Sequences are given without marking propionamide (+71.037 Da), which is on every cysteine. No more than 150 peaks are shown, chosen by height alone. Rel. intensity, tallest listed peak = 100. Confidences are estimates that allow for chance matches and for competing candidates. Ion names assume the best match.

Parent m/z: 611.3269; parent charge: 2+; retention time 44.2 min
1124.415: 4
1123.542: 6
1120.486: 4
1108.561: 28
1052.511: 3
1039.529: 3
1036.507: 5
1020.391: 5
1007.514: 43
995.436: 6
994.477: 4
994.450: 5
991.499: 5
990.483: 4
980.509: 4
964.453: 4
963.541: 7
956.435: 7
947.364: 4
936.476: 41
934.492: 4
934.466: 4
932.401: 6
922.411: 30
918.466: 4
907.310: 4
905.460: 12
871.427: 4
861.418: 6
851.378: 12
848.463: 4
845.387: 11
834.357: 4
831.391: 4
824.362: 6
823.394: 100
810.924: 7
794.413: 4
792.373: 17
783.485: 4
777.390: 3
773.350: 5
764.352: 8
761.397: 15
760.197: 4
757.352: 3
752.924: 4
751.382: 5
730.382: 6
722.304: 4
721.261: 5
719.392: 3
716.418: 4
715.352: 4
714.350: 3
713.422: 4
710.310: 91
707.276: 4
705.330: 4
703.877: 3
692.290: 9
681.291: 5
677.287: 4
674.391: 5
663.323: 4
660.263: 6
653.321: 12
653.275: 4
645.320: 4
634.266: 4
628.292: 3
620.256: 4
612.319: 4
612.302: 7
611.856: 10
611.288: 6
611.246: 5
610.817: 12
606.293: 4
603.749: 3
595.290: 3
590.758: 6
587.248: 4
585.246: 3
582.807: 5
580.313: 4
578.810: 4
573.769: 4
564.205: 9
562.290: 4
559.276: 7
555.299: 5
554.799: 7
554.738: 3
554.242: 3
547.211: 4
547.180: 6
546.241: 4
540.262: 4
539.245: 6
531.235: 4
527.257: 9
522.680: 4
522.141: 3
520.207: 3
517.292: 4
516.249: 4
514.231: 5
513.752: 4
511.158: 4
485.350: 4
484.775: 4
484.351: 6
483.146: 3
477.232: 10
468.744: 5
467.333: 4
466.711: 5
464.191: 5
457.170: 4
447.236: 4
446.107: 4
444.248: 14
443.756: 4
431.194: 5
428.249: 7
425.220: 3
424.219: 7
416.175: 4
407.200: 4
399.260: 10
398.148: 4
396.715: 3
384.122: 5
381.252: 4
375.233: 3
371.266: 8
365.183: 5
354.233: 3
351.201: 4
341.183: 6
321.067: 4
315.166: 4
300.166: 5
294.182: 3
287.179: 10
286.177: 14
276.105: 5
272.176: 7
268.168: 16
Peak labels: y_3+ +NYK at 424.219; y_4+ +D at 539.245; y_6+ +GN at 710.310; y_7+ +L at 823.394; y_8+ +L at 936.476; y_8++ at 468.744; y_9+ +A at 1007.514; y_10+ +T at 1108.561; b_3+ +LTA at 286.177; b_4+ +L at 399.260; y_8-H2O+ at 918.466; y_9-NH3+ at 990.483; b_3-H2O+ at 268.168; b_4-H2O+ at 381.252; a_4+ at 371.266; y_3+ M+1 at 425.220
Call: LTALLGNDNYK
ID confidence: confident, 99%
Formula: C54H88N14O18
Bonds covered: 7 of 10
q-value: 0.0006
Measured neutral mass: 1220.639 Da
Order not shown by the fragments: G6-N7, N9-K11

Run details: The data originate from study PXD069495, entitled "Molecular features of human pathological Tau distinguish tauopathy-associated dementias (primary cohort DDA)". Sample organism: Homo sapiens. Experimental condition: material: cerebral cortex; clinical group: chronic traumatic encephalopathy; extract: sarkosyl-insoluble fraction. Digestion of the proteins employed trypsin. Source instrument: timsTOF Pro.